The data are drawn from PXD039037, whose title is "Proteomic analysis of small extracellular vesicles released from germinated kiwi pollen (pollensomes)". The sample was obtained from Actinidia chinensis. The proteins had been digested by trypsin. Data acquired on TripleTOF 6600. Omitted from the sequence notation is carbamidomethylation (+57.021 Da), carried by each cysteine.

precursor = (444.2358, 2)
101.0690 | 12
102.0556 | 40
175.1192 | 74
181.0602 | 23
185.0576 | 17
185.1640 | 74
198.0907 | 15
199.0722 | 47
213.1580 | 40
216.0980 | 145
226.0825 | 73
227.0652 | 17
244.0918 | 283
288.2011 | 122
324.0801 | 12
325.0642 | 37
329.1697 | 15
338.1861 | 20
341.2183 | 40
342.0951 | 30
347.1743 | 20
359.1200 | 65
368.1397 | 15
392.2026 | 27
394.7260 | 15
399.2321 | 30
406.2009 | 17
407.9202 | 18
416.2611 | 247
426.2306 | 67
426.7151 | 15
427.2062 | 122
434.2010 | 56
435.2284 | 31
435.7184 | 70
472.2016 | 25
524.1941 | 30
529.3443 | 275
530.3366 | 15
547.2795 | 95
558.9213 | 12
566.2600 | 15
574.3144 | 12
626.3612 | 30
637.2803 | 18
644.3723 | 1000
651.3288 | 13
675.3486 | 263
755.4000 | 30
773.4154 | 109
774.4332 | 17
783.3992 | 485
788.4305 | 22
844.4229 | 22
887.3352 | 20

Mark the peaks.
y1 +R 175.1192
y2 +L 288.2011
y3 +Q 416.2611
y4 +I 529.3443
y5 +D 644.3723
y6 +E 773.4154
b2 +NE 244.0918
b3 +D 359.1200
b4 +I 472.2016
y3-NH3 399.2321
y5-H2O 626.3612
y6-H2O 755.4000
b2-H2O 226.0825
b2-NH3 227.0652
b3-NH3 342.0951
a2 216.0980
prec-H2O^2 435.2284
prec-NH3^2 435.7184
imm(E) 102.0556

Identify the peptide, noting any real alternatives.
NEDIQLR
Certainty: 90%

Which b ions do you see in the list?
b2, b3 and b4.

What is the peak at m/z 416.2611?
Ion y3 is the peak at m/z 416.2611: the last 3 residues (QLR), charge 1+.

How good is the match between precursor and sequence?
Calculated m/z: 444.2327; error: +7.0 ppm.